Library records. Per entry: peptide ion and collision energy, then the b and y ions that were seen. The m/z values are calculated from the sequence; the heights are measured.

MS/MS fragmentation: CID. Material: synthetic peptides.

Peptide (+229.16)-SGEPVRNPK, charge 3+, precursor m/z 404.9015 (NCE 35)
<pre>
| 147.113 | 2 | y_1+;
| 244.166 | 6 | y_2+;
| 307.193 | 2 | y_5++;
| 317.202 | 2 | b_1+;
| 355.719 | 100 | y_6++;
| 358.208 | 6 | y_3+;
| 374.224 | 15 | b_2+;
| 420.240 | 6 | y_7++;
| 428.248 | 12 | b_6++;
| 448.751 | 4 | y_8++;
| 485.269 | 77 | b_7++;
| 503.266 | 71 | b_3+;
| 514.310 | 9 | y_4+;
| 533.796 | 10 | b_8++;
| 600.319 | 2 | b_4+;
| 613.378 | 3 | y_5+;
| 699.387 | 1 | b_5+;
| 710.431 | 3 | y_6+
</pre>

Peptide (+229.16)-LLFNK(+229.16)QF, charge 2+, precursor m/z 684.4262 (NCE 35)
<pre>
| 343.254 | 43 | b_1+;
| 456.338 | 37 | b_2+;
| 456.761 | 8 | y_5++;
| 513.303 | 3 | y_6++;
| 537.857 | 42 | b_5++;
| 601.887 | 100 | b_6++;
| 603.407 | 28 | b_3+;
| 651.403 | 24 | y_3+;
| 717.450 | 10 | b_4+;
| 765.446 | 26 | y_4+;
| 912.514 | 51 | y_5+;
| 1025.598 | 52 | y_6+;
| 1074.708 | 3 | b_5+
</pre>

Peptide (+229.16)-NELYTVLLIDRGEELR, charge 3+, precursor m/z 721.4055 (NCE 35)
<pre>
| 288.203 | 39 | y_2+;
| 344.213 | 5 | b_1+;
| 380.209 | 49 | y_6++;
| 417.246 | 9 | y_3+;
| 437.723 | 1 | y_7++;
| 473.256 | 12 | b_2+;
| 494.265 | 1 | y_8++;
| 546.288 | 2 | y_4+;
| 550.807 | 1 | y_9++;
| 586.340 | 9 | b_3+;
| 603.310 | 11 | y_5+;
| 607.349 | 2 | y_10++;
| 656.883 | 5 | y_11++;
| 707.407 | 10 | y_12++;
| 749.403 | 5 | b_4+;
| 759.411 | 4 | y_6+;
| 780.453 | 10 | b_11++;
| 788.938 | 7 | y_13++;
| 808.964 | 2 | b_12++;
| 845.480 | 8 | y_14++;
| 850.451 | 8 | b_5+;
| 873.485 | 26 | b_13++;
| 874.438 | 20 | y_7+;
| 910.002 | 9 | y_15++;
| 938.007 | 100 | b_14++;
| 949.519 | 11 | b_6+;
| 994.549 | 32 | b_15++;
| 1062.603 | 9 | b_7+;
| 1175.687 | 5 | b_8+;
| 1288.771 | 2 | b_9+;
| 1403.798 | 16 | b_10+
</pre>

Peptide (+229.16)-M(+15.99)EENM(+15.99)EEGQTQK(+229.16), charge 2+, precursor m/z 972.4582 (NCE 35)
<pre>
| 376.276 | 49 | y_1+;
| 377.206 | 17 | b_1+;
| 504.334 | 18 | y_2+;
| 506.248 | 22 | b_2+;
| 598.295 | 4 | y_8++;
| 605.382 | 35 | y_3+;
| 635.291 | 20 | b_3+;
| 655.316 | 2 | y_9++;
| 733.441 | 8 | y_4+;
| 749.334 | 8 | b_4+;
| 790.462 | 100 | y_5+;
| 896.369 | 20 | b_5+;
| 919.505 | 59 | y_6+;
| 1025.412 | 18 | b_6+;
| 1048.547 | 22 | y_7+;
| 1154.454 | 45 | b_7+;
| 1195.583 | 10 | y_8+;
| 1211.476 | 6 | b_8+;
| 1309.625 | 43 | y_9+;
| 1339.534 | 21 | b_9+;
| 1438.668 | 28 | y_10+;
| 1440.582 | 13 | b_10+;
| 1567.711 | 15 | y_11+;
| 1568.641 | 34 | b_11+
</pre>

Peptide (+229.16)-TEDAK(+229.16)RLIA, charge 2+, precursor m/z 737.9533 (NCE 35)
<pre>
| 331.218 | 4 | b_1+;
| 415.295 | 2 | y_5++;
| 450.813 | 38 | y_6++;
| 460.260 | 9 | b_2+;
| 472.324 | 3 | y_4+;
| 502.295 | 2 | b_5++;
| 508.327 | 14 | y_7++;
| 572.848 | 6 | y_8++;
| 575.287 | 68 | b_3+;
| 580.345 | 28 | b_6++;
| 636.887 | 42 | b_7++;
| 646.325 | 4 | b_4+;
| 693.429 | 100 | b_8++;
| 829.582 | 3 | y_5+;
| 900.619 | 60 | y_6+;
| 1003.582 | 2 | b_5+;
| 1015.646 | 11 | y_7+;
| 1144.689 | 4 | y_8+
</pre>

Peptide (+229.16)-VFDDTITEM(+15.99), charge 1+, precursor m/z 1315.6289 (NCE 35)
<pre>
| 476.307 | 4 | b_2+;
| 591.334 | 37 | b_3+;
| 706.361 | 57 | b_4+;
| 807.409 | 32 | b_5+;
| 920.493 | 71 | b_6+;
| 987.398 | 2 | y_8+;
| 1021.540 | 28 | b_7+;
| 1150.583 | 100 | b_8+
</pre>

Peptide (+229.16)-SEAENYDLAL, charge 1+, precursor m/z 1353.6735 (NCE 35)
<pre>
| 446.245 | 4 | b_2+;
| 517.282 | 4 | b_3+;
| 646.325 | 12 | b_4+;
| 760.367 | 14 | b_5+;
| 923.431 | 19 | b_6+;
| 1037.479 | 2 | y_9+;
| 1038.458 | 100 | b_7+;
| 1151.542 | 63 | b_8+;
| 1222.579 | 82 | b_9+
</pre>

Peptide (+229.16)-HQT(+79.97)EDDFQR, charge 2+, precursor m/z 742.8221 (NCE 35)
<pre>
| 283.140 | 1 | y_4++;
| 303.178 | 4 | y_2+;
| 367.229 | 16 | b_1+;
| 403.176 | 1 | b_4++;
| 450.246 | 81 | y_3+;
| 460.689 | 2 | b_5++;
| 495.288 | 18 | b_2+;
| 518.203 | 5 | b_6++;
| 565.273 | 100 | y_4+;
| 655.766 | 8 | b_8++;
| 676.302 | 10 | b_3+;
| 680.300 | 37 | y_5+;
| 805.344 | 12 | b_4+;
| 809.342 | 81 | y_6+;
| 920.371 | 59 | b_5+;
| 990.356 | 5 | y_7+;
| 1035.398 | 57 | b_6+;
| 1182.467 | 5 | b_7+;
| 1310.525 | 11 | b_8+
</pre>

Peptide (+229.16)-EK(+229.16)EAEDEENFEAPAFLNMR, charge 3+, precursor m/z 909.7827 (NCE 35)
<pre>
| 359.213 | 5 | b_1+;
| 376.200 | 10 | y_6++;
| 420.202 | 3 | y_3+;
| 423.260 | 8 | b_3++;
| 424.726 | 3 | y_7++;
| 458.779 | 3 | b_4++;
| 460.245 | 1 | y_8++;
| 523.300 | 17 | b_5++;
| 533.286 | 7 | y_4+;
| 580.814 | 68 | b_6++;
| 598.300 | 1 | y_10++;
| 645.335 | 31 | b_7++;
| 680.355 | 13 | y_5+;
| 709.856 | 28 | b_8++;
| 716.471 | 4 | b_2+;
| 719.843 | 4 | y_12++;
| 751.392 | 7 | y_6+;
| 766.878 | 100 | b_9++;
| 784.364 | 3 | y_13++;
| 840.412 | 65 | b_10++;
| 841.878 | 13 | y_14++;
| 845.513 | 16 | b_3+;
| 848.445 | 89 | y_7+;
| 916.550 | 2 | b_4+;
| 919.482 | 35 | y_8+;
| 940.452 | 62 | b_12++;
| 941.917 | 21 | y_16++;
| 988.978 | 2 | b_13++;
| 1006.439 | 3 | y_17++;
| 1024.497 | 8 | b_14++;
| 1045.593 | 6 | b_5+;
| 1048.524 | 33 | y_9+;
| 1098.031 | 6 | b_15++;
| 1154.573 | 4 | b_16++;
| 1160.620 | 11 | b_6+;
| 1185.068 | 3 | y_18++;
| 1195.593 | 16 | y_10+;
| 1211.594 | 3 | b_17++;
| 1277.115 | 6 | b_18++;
| 1289.662 | 4 | b_7+;
| 1309.636 | 9 | y_11+;
| 1418.705 | 5 | b_8+;
| 1438.678 | 4 | y_12+;
| 1532.748 | 3 | b_9+;
| 1567.721 | 9 | y_13+;
| 1682.748 | 2 | y_14+;
| 1879.896 | 1 | b_12+;
| 1882.828 | 1 | y_16+
</pre>

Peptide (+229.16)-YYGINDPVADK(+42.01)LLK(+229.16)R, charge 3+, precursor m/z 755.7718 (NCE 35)
<pre>
| 393.234 | 6 | b_1+;
| 464.829 | 44 | y_5++;
| 522.342 | 2 | y_6++;
| 532.377 | 1 | y_2+;
| 556.297 | 5 | b_2+;
| 557.861 | 3 | y_7++;
| 613.318 | 5 | b_3+;
| 645.461 | 2 | y_3+;
| 655.922 | 100 | y_9++;
| 713.435 | 2 | y_10++;
| 726.402 | 5 | b_4+;
| 770.456 | 3 | y_11++;
| 826.998 | 2 | y_12++;
| 840.445 | 3 | b_5+;
| 855.509 | 9 | y_13++;
| 928.651 | 5 | y_5+;
| 937.041 | 16 | y_14++;
| 955.472 | 70 | b_6+;
| 1043.677 | 2 | y_6+;
| 1046.098 | 6 | b_14++;
| 1114.715 | 2 | y_7+;
| 1151.593 | 2 | b_8+;
| 1222.631 | 1 | b_9+;
| 1310.836 | 3 | y_9+;
| 1337.657 | 7 | b_10+
</pre>

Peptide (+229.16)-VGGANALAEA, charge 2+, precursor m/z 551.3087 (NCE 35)
<pre>
| 219.098 | 23 | y_2+;
| 290.135 | 16 | y_3+;
| 329.239 | 10 | b_1+;
| 386.260 | 6 | b_2+;
| 403.219 | 10 | y_4+;
| 474.256 | 10 | y_5+;
| 514.319 | 13 | b_4+;
| 588.299 | 6 | y_6+;
| 628.362 | 13 | b_5+;
| 699.399 | 39 | b_6+;
| 773.379 | 6 | y_9+;
| 812.483 | 100 | b_7+;
| 883.520 | 100 | b_8+
</pre>